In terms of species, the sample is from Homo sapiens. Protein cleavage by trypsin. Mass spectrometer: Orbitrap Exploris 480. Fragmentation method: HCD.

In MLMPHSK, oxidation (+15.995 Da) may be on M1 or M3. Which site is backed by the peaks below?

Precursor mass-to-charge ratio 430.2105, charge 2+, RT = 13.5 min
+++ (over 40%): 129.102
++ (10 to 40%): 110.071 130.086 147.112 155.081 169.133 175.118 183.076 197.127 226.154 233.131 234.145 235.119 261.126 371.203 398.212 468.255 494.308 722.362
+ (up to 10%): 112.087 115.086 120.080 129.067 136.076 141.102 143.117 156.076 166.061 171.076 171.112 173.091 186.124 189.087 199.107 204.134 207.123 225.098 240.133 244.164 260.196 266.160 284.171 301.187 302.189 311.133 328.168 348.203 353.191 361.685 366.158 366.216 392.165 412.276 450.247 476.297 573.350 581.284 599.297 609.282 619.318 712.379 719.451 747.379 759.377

The site is M1, that is, M(ox)LMPHSK. M1 accounts for b2 at 261.126, y5 at 599.297 and y6 at 712.379, which M3 cannot do.

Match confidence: 0.99
Peak annotations:
imm H: 110.071
y1-H2O: 129.102
y1-NH3: 130.086
y1: 147.112
b2-CH4SO: 197.127
a2: 233.131
y2: 234.145
b2: 261.126
b3-CH4SO: 328.168
y3-H2O: 353.191
int. MPH: 366.158
y3: 371.203
b3: 392.165
prec-CH4SO(2+): 398.212
y4-H2O: 450.247
y4: 468.255
y5-H2O: 581.284
y5: 599.297
y6: 712.379